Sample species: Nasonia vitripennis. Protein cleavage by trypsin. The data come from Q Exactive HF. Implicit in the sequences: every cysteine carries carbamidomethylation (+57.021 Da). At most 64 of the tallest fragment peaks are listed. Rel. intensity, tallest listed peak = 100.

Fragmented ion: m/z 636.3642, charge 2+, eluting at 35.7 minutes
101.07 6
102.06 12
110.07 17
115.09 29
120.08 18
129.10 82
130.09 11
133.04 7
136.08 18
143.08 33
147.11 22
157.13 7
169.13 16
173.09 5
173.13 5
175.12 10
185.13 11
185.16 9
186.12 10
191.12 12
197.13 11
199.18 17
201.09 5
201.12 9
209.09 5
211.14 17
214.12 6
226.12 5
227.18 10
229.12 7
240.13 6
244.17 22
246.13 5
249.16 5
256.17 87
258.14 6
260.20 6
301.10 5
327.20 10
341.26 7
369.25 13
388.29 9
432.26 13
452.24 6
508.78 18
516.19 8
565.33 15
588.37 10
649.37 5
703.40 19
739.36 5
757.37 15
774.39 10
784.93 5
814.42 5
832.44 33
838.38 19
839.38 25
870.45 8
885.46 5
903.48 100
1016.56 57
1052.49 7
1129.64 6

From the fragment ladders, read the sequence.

The precursor, m/z 636.3642 with charge state 2+, has neutral mass 1270.714 Da.

The y ladder begins at 19.018 (water plus a proton) and is read from the C-terminus:
y1 147.11: +128.09 = K
y2 260.20: +113.09 = L/I
y3 388.29: +128.09 = K
y5 588.37: +200.08 = a mass that would fit A + E
y6 703.40: +115.03 = D
y7 832.44: +129.04 = E
y8 903.48: +71.04 = A
y9 1016.56: +113.08 = L/I
y10 1129.64: +113.08 = L/I
What remains between the final y ion and the whole peptide (MH+)? 142.08 = perhaps A + A

The b ions, taken from the N-terminus, build up from a proton (1.007):
b2 143.08: +142.07 = perhaps A + A
b3 256.17: +113.09 = L/I
b4 369.25: +113.08 = L/I

Reading, N- to C-terminus: [142.07 Da]LLAED[200.08 Da]KLK (unresolved stretches are given as masses). Leu and Ile weigh the same, so both are written L.

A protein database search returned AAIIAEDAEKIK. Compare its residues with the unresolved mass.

Gap 142.07 -> AA (142.074)
Gap 200.08 -> AE (200.080)
Calculated mass 1270.713 Da; observed 1270.714 Da.

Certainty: 99%
Peak assignments: 147.11 [y1]; 260.20 [y2]; 388.29 [y3]; 588.37 [y5]; 703.40 [y6]; 832.44 [y7]; 903.48 [y8]; 452.24 [y8(2+)]; 1016.56 [y9]; 508.78 [y9(2+)]; 1129.64 [y10]; 565.33 [y10(2+)]; 143.08 [b2]; 256.17 [b3]; 369.25 [b4]; 129.10 [y1-18]; 130.09 [y1-17]; 814.42 [y7-18]; 115.09 [a2]; 341.26 [a4]; 157.13 [int. AI-28]; 173.09 [int. AE-28]; 185.13 [int. AI]; 199.18 [int. II-28]; 201.09 [int. AE]; 227.18 [int. II]; 240.13 [int. EK-18]; 258.14 [int. EK]; 102.06 [immonium E]